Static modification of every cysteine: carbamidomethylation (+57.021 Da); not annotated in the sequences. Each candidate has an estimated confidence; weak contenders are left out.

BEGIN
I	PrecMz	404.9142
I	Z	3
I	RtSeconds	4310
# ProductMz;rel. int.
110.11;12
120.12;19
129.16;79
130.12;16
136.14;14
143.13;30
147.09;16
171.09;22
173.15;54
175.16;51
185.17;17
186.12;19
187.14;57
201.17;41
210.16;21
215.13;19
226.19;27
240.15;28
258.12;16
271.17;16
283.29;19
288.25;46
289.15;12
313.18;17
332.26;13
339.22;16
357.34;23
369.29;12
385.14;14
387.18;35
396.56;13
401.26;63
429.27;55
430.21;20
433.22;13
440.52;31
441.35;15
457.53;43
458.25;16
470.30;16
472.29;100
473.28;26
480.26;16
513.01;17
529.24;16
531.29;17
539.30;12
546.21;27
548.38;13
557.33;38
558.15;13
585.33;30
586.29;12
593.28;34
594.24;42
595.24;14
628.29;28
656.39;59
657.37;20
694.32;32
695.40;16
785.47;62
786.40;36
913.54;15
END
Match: VAEKEALALLR (secure, 99%)
Mods: none | Molecular formula: C54H97N15O16 | Calculated monoisotopic mass: 1211.7238 Da | Precursor error: -2.5 ppm | Cleavages seen: 9 of 10 | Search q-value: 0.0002 | Protein: E3 ubiquitin-protein ligase TRIM56 (Trim56, Q80VI1) | Position in protein: 235-245 | Protein's organism: Mus musculus | Order not fixed by the main ion series: V1-A2
Peak identities: y1 175.16 | y2 288.25 | y3 401.26 | y3++ 201.17 | y4 472.29 | y5 585.33 | y6 656.39 | y7 785.47 | y8 913.54 | y8++ 457.53 | b2 171.09 | b6 628.29 | y2-NH3 271.17 | b5-H2O 539.30 | a2 143.13 | y10++ or b5 557.33 | y4 13C 473.28 | y5 13C 586.29 | y6 13C 657.37 | y7 13C 786.40

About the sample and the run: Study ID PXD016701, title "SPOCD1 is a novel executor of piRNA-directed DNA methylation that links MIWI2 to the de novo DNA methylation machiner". organism=Mus musculus. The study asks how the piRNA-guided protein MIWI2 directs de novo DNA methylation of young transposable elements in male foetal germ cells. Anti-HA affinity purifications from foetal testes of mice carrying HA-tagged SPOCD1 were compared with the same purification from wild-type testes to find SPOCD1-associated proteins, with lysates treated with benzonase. E16.5 foetal testes (50 per replicate) lysed hypotonically, benzonase-treated, anti-HA magnetic bead IP, Rapigest elution, trypsin digestion, STAGE-tip desalting; nanoLC (50 cm EasySpray) on Orbitrap Fusion Lumos, label-free DDA. Recorded for this sample: material: foetal testis; time: embryonic day 16.5; genotype: wild type; treatment: benzonase; extract: anti-HA immunoprecipitation. Enzyme: trypsin. Mass spectrometer: Orbitrap Fusion Lumos. Fragmentation method: HCD. The fragment scans are low resolution (about ±0.5 m/z).